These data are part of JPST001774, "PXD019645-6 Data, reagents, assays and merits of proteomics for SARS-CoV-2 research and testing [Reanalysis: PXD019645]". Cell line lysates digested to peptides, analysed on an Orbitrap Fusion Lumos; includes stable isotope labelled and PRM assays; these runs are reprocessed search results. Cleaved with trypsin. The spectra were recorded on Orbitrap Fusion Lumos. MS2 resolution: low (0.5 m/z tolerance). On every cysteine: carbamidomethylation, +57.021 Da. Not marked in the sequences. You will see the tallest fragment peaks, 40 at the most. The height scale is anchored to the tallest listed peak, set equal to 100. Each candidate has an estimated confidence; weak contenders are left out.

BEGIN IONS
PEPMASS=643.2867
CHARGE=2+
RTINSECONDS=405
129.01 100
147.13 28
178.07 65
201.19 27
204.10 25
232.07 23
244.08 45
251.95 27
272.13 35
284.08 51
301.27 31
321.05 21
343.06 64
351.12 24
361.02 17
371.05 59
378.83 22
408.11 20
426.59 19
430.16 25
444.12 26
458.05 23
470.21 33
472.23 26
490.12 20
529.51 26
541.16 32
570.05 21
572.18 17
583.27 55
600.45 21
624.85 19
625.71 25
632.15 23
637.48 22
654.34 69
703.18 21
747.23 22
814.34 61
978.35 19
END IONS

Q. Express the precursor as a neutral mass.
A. 1284.559 Da, the result of (m/z minus 1.00728) times 2.

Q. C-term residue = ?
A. Residue: lysine (K).

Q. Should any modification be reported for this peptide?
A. Reportable modification: yes; cyclisation to pyroglutamate on the N-terminus.

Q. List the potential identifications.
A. (pyro)-QCAECALVSHK, very strong

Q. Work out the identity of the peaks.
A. 129.01 [y_1-H2O]; 654.34 [y_6]; 343.06 [b_3]; 814.34 [y_7]; 371.05 [y_3]; 583.27 [y_5]; 284.08 [y_2]; 244.08 [a_2]; 272.13 [b_2]; 470.21 [y_4]; 147.13 [y_1]; 472.23 [b_4 or y_8^2+]; 444.12 [a_4]; 632.15 [b_5]; 703.18 [b_6]

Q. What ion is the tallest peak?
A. The annotation at m/z 129.01 is y_1-H2O, which stands for the last residue (K), charge 1+ after loss of water.